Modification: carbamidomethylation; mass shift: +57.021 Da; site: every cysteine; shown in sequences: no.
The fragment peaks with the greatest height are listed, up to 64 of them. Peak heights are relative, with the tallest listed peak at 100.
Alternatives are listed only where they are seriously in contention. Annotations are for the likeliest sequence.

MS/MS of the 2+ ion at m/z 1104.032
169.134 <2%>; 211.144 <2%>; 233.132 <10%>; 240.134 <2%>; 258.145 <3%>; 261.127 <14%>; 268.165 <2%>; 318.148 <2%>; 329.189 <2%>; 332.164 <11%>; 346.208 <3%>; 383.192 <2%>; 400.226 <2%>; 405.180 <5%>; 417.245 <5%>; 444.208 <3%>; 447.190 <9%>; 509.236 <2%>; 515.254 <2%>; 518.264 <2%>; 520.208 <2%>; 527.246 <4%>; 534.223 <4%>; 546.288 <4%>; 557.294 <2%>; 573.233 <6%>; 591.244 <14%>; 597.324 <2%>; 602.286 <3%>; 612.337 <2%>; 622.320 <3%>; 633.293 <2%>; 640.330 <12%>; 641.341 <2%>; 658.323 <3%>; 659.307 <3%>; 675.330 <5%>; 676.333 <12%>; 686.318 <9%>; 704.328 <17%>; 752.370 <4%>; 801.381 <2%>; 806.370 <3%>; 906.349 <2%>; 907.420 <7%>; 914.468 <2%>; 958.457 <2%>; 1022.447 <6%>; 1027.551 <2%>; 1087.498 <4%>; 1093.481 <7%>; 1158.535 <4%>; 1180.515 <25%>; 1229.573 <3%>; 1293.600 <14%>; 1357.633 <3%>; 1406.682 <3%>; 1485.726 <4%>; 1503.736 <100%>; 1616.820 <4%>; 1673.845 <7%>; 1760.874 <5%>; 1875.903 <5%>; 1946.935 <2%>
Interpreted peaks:
211.14 → internal LP
233.13 → a2
258.15 → y2-NH3
261.13 → b2
268.17 → b3-CH4SO
332.16 → b3
346.21 → y3
383.19 → b4-CH4SO
417.25 → y4
447.19 → b4
527.25 → b6-CH4SO
534.22 → b5
546.29 → y5
573.23 → b6-H2O
591.24 → b6
597.32 → internal PIISAD
640.33 → b7-CH4SO
675.33 → y6
676.33 → a7
686.32 → b7-H2O
704.33 → b7
752.37 → y14(2+)
801.38 → b8
806.37 → y7
907.42 → y8
914.47 → b9
1022.45 → y9
1027.55 → b10
1093.48 → y10
1180.52 → y11
1293.60 → y12
1406.68 → y13
1485.73 → y14-H2O
1503.74 → y14
1616.82 → y15
1673.85 → y16
1760.87 → y17
1875.90 → y18
1946.94 → y19
Likeliest peptide: M(+15.99)LADSGLPIISADTMEEAAQK (prob. 99%)
Chemical formula: C92H155N23O35S2
Intensity explained: 84%
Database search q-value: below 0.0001
From protein: Succinate--CoA ligase [ADP-forming] subunit beta (sucC, Q0KE75)
Protein positions: 360-380
Taxon: Cupriavidus necator
Observed mass: 2206.049 Da
Order taken from the database: M1-L2, A19-K21

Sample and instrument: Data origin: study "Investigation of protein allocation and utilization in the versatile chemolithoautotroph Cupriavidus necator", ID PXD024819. The material is from Cupriavidus necator H16. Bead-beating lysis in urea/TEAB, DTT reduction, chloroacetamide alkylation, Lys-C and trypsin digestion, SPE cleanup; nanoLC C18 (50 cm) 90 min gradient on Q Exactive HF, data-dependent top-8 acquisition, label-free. Recorded for this sample: strain: H16 (DSM 428); genome: GCA_000009285.2; material: whole cells; setting: chemostat steady state; medium: minimal medium, ammonium limitation (fructose carbon source); dilution rate: 0.20 per hour. enzyme=trypsin. Instrument: Q Exactive HF, HCD.